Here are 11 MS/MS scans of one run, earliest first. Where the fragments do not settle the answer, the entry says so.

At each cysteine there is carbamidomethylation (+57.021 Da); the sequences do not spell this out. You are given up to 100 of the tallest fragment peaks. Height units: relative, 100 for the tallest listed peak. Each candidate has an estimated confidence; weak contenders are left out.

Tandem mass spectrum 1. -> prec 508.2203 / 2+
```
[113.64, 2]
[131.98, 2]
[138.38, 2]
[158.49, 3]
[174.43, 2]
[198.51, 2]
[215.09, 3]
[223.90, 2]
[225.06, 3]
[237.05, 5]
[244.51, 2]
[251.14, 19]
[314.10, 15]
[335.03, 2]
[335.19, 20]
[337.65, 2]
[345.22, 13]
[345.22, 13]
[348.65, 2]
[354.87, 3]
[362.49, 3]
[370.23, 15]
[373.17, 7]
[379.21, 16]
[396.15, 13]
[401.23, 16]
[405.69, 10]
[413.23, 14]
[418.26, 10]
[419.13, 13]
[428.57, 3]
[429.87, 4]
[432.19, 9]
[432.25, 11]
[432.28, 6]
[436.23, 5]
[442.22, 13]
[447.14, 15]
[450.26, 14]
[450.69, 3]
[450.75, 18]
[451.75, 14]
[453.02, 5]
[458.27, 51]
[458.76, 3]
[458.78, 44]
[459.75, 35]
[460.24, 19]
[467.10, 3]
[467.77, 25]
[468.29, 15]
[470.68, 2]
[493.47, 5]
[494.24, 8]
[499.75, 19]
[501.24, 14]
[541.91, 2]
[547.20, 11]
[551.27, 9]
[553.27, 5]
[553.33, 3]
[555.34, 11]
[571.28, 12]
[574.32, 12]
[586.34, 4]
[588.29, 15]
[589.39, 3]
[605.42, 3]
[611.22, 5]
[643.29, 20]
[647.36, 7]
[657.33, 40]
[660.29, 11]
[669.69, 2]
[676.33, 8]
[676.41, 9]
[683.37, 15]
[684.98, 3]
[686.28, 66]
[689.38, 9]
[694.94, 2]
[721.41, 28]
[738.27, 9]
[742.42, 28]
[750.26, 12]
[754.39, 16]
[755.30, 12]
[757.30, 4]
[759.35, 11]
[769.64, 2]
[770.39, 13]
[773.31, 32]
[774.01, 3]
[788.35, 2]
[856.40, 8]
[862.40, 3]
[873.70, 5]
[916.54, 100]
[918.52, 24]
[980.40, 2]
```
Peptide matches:
1. EISSS(+79.97)PTSK | 0.80
2. EISS(+79.97)SPTSK | 0.05
Neutral mass: 1014.426 Da
Ion assignments for the leading candidate:
686.28  y6
773.31  y7
335.19  y3
251.14  y5-H3PO4++
588.29  y6-H3PO4
755.30  y7-H2O
432.25  y4

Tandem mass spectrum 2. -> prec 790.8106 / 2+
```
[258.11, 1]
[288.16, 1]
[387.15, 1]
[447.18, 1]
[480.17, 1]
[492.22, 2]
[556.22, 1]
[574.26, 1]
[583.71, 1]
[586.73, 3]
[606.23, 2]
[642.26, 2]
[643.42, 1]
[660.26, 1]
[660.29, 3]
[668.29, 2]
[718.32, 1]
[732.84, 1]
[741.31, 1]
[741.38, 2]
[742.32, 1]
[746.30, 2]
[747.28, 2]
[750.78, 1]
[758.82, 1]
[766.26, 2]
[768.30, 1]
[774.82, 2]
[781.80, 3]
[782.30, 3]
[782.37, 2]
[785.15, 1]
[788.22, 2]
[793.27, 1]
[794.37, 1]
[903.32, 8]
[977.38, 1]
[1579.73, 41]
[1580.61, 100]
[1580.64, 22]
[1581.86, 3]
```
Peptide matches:
1. SSSETSVHCTS(+79.97)YR | 0.50
2. SSSETSVHCT(+79.97)SYR | 0.20
3. SSSETSVHCTSY(+79.97)R | 0.15
Neutral mass: 1579.607 Da
Ion assignments for the leading candidate:
1580.61  precursor
903.32  y6
660.29  b7-H2O
782.30  precursor-H2O++ isotope
586.73  y9-H2O++
781.80  precursor-H2O++
606.23  y4
766.26  y5
660.26  y10++

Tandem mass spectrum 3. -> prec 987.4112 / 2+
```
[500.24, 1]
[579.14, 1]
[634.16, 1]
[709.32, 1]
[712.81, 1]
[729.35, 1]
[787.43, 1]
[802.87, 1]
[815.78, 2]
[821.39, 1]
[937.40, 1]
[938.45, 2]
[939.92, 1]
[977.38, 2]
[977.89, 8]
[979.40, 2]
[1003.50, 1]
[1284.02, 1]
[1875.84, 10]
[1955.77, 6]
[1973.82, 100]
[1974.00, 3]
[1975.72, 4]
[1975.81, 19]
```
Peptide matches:
1. SEEIS(+79.97)ESESEETNAPKK | 0.25
2. SEEISES(+79.97)ESEETNAPKK | 0.20
3. S(+79.97)EEISESESEETNAPKK | 0.10
4. other | 0.45
Neutral mass: 1972.808 Da
Ion assignments for the leading candidate:
1973.82  precursor
1003.50  y9
787.43  y7
709.32  y13-H3PO4++

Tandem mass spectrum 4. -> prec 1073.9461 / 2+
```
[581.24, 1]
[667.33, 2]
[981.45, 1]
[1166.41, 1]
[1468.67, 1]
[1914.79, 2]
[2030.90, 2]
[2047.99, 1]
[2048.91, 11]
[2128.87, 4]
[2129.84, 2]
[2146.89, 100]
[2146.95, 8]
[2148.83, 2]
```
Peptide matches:
1. SFNYS(+79.97)PNSSTSEVSSTSASK | 0.50
2. S(+79.97)FNYSPNSSTSEVSSTSASK | 0.05
3. other | 0.45
Neutral mass: 2145.878 Da
Ion assignments for the leading candidate:
2146.89  precursor
667.33  y7
1468.67  y15
581.24  b5-H3PO4
981.45  y19-H3PO4++

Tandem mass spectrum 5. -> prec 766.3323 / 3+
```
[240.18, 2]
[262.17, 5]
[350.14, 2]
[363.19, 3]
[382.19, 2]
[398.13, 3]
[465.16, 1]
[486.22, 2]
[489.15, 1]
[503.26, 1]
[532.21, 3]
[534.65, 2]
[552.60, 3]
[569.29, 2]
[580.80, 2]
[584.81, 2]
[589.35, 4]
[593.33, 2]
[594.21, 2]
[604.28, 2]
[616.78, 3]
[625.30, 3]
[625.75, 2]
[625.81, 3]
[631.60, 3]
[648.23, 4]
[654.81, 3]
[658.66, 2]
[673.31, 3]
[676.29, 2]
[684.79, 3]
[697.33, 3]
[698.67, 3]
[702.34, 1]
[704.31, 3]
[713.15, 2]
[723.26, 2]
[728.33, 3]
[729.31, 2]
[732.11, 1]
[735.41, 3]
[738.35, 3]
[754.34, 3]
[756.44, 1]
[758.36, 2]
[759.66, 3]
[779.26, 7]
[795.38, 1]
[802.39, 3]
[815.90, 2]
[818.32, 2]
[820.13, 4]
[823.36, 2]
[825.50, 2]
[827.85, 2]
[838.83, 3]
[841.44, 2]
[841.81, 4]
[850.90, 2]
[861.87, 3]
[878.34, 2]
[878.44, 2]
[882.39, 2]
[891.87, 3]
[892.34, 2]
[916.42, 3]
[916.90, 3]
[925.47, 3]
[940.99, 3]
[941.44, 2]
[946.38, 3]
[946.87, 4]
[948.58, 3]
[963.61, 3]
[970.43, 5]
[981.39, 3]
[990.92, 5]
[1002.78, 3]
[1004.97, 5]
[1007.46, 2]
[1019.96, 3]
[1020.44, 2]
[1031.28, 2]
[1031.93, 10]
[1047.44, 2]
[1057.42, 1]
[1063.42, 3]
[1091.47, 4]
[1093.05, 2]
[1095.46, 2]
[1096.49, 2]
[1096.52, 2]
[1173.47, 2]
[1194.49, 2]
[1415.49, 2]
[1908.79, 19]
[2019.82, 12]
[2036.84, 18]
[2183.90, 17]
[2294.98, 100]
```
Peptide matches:
1. LFQGY(+79.97)ETEEREETELSEK | 0.90
Formula: C95H146N23O41P
Monoisotopic mass: 2295.9784 Da
Cleavages seen: 6 of 17
Neutral mass: 2295.975 Da
Ion assignments:
1908.79  y15
2036.84  y16
2183.90  y17
2019.82  y16-NH3
625.81  y10++ isotope
363.19  y3
946.38  y15-NH3++
616.78  y10-NH3++
625.30  y10++
818.32  b6

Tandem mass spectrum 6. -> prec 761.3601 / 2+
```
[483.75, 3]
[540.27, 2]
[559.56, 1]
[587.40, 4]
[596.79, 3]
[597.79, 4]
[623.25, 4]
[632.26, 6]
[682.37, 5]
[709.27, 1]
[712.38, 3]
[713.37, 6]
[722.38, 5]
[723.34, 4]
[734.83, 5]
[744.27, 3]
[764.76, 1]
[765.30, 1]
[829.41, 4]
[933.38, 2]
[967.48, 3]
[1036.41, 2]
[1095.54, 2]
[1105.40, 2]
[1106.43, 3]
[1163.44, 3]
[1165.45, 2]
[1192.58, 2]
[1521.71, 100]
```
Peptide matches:
1. SQNPEHY(+79.97)VQVLK | 0.90
Formula: C64H101N18O23P
Monoisotopic mass: 1520.7025 Da
Cleavages seen: 5 of 11
Neutral mass: 1520.706 Da
Ion assignments:
1521.71  precursor
623.25  b10-NH3++
829.41  y6
483.75  y7++
712.38  precursor-H3PO4++
1163.44  b9
596.79  y9++
1095.54  y8
1192.58  y9

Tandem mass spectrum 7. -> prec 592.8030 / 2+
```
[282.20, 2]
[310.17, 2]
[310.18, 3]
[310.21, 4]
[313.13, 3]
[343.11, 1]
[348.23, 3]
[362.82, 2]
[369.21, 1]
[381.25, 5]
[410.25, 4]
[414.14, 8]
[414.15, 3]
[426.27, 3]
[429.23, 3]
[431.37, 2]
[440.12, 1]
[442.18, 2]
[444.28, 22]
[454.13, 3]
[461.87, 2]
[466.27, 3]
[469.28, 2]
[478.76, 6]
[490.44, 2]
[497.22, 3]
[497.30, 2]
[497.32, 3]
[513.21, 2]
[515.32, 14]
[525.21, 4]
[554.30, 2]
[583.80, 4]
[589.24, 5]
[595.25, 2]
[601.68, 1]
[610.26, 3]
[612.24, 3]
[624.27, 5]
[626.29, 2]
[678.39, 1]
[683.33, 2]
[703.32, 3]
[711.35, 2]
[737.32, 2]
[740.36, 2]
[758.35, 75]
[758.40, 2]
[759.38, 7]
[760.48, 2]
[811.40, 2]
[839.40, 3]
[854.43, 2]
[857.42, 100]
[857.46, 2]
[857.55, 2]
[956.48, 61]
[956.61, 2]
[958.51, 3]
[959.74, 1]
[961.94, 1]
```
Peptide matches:
1. EVVVY(+79.97)APLSK | 0.99
Formula: C52H86N11O18P
Monoisotopic mass: 1183.5890 Da
Cleavages seen: 5 of 9
Neutral mass: 1183.591 Da
Ion assignments:
857.42  y7
758.35  y6
956.48  y8
444.28  y4
515.32  y5
414.14  internal-VY(+79.97)A
583.80  precursor-H2O++
525.21  internal-Y(+79.97)APL
839.40  y7-H2O
426.27  y4-H2O
310.18  b3-H2O
497.30  y5-H2O
369.21  internal-APLS
343.11  internal-VY(+79.97)

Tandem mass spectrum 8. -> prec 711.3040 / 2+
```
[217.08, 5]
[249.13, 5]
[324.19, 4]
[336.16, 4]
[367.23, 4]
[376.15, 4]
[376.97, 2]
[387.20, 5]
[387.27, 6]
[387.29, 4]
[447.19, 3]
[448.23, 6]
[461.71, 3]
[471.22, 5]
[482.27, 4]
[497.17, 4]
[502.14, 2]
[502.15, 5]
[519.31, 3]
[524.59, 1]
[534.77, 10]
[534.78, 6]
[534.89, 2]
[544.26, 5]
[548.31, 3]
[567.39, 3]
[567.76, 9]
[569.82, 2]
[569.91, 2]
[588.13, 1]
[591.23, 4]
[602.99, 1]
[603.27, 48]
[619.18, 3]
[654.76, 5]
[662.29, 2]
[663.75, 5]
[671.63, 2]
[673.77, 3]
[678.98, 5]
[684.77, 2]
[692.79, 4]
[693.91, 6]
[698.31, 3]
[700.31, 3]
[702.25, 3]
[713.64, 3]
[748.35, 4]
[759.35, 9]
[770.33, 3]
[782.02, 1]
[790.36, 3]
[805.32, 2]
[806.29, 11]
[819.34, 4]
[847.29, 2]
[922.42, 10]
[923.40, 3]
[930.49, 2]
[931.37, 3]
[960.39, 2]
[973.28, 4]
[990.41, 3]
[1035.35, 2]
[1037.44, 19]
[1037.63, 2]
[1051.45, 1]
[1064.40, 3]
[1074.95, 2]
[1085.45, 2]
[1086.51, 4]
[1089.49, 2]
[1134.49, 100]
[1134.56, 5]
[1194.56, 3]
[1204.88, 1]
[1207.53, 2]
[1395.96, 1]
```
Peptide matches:
1. SEAPDYY(+79.97)EVIR | 0.98
Formula: C60H89N14O24P
Monoisotopic mass: 1420.5912 Da
Cleavages seen: 6 of 10
Neutral mass: 1420.593 Da
Ion assignments:
1134.49  y8
603.27  y9++
1037.44  y7
922.42  y6
759.35  y5
387.27  y3
217.08  b2
376.15  internal-PDY
619.18  internal-PDYY(+79.97)
461.71  y6++
847.29  internal-PDYY(+79.97)EV
1035.35  b8

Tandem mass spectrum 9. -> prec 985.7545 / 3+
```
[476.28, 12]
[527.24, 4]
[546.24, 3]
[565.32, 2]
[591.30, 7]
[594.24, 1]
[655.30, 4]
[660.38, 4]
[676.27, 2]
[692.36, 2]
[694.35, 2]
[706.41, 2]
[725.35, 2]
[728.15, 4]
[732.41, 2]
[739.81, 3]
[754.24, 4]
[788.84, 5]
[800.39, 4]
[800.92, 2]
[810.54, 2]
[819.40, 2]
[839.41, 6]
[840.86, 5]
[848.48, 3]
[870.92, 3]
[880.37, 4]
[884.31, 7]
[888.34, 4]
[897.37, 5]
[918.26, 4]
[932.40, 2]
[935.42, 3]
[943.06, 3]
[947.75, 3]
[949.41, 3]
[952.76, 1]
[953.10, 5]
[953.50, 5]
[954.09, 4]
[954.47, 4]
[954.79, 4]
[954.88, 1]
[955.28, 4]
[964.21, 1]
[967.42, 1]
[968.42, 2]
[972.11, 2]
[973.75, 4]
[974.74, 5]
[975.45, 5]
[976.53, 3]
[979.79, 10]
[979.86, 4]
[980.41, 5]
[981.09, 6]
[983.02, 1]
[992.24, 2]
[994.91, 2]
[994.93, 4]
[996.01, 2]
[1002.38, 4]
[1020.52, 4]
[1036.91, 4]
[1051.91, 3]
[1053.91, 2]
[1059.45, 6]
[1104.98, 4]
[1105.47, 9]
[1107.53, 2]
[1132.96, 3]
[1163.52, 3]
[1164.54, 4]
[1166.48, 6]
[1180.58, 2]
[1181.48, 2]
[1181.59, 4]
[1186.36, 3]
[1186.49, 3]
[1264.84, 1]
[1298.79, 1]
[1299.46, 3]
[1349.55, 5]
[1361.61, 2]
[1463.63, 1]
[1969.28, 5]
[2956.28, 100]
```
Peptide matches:
1. EQHLSENEPVDTNS(+79.97)DNNLFTDTDLK | 0.70
2. EQHLSENEPVDT(+79.97)NSDNNLFTDTDLK | 0.20
Neutral mass: 2954.242 Da
Ion assignments for the leading candidate:
476.28  y4
591.30  y5
839.41  y7
1059.45  y18++
788.84  y13++
953.10  precursor-H3PO4+++
994.93  y17++
888.34  b15++
1002.38  b17++
1163.52  b10
949.41  b8-H2O
1180.58  y10
692.36  y6
1361.61  b12-H2O
967.42  b8

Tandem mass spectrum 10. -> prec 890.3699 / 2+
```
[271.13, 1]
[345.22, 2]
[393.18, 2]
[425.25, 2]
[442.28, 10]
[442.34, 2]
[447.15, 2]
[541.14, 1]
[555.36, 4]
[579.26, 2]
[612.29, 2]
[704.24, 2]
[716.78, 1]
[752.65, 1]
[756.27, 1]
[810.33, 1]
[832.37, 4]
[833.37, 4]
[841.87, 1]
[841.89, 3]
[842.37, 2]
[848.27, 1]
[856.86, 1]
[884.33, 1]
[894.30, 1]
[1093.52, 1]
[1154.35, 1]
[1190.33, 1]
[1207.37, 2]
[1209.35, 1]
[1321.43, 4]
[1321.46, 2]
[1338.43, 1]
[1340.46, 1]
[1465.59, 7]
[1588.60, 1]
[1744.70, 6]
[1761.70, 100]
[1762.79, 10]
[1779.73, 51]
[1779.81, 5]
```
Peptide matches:
1. QWY(+79.97)ESHY(+79.97)ALPLGR | 0.90
2. QWY(+79.97)ES(+79.97)HYALPLGR | 0.05
Formula: C76H108N20O26P2
Monoisotopic mass: 1778.7219 Da
Cleavages seen: 6 of 12
Neutral mass: 1778.725 Da
Ion assignments for the leading candidate:
1779.73  precursor
442.28  y4
1465.59  y11
555.36  y5
1321.43  b9-NH3
1207.37  b8-H2O
345.22  y3
447.15  b6-H2O++
425.25  y4-NH3
1154.35  b7
1588.60  b12-NH3
541.14  b3-NH3
1093.52  y9

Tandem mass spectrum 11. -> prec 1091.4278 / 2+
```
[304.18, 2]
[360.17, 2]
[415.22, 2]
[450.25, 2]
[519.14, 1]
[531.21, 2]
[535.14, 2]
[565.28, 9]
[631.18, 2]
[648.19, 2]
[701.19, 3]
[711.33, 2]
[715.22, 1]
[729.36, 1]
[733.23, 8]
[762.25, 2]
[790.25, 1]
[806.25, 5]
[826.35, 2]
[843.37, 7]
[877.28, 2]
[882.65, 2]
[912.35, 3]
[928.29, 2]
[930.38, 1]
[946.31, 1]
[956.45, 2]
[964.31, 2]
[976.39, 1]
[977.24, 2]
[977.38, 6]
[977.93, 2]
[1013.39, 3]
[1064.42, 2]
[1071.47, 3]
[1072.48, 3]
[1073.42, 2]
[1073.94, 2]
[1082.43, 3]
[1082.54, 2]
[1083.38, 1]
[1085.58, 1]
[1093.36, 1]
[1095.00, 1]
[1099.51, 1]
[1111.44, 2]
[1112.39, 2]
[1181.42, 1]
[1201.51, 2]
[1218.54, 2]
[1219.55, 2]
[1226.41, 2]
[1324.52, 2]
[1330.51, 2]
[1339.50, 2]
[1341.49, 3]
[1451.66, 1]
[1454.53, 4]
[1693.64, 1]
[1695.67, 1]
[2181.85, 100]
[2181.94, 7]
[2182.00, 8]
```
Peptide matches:
1. SAAEMY(+79.97)GSSFDLDYDFQR | 0.99
Formula: C92H129N22O36PS
Monoisotopic mass: 2180.8398 Da
Cleavages seen: 11 of 17
Neutral mass: 2180.841 Da
Ion assignments:
2181.85  precursor
565.28  y4
733.23  b6
843.37  y6
1454.53  b13
912.35  y14++
1082.43  precursor-H2O++
1071.47  y8
1339.50  b12
1226.41  b11
450.25  y3
1219.55  y9 isotope
877.28  b8
956.45  y7
826.35  y6-NH3
762.25  a7
964.31  b9
1201.51  y9-NH3
1218.54  y9
715.22  b6-H2O
790.25  b7
946.31  b9-H2O
1093.36  b10-H2O

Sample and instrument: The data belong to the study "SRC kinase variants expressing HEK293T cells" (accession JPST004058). The sample under study is from Homo sapiens. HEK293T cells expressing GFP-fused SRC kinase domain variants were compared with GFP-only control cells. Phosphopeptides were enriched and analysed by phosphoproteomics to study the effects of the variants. Sample conditions: strain: HEK293T; material: cell lysate; extract: TiO2 phosphopeptide enrichment. Proteolytic enzyme: trypsin.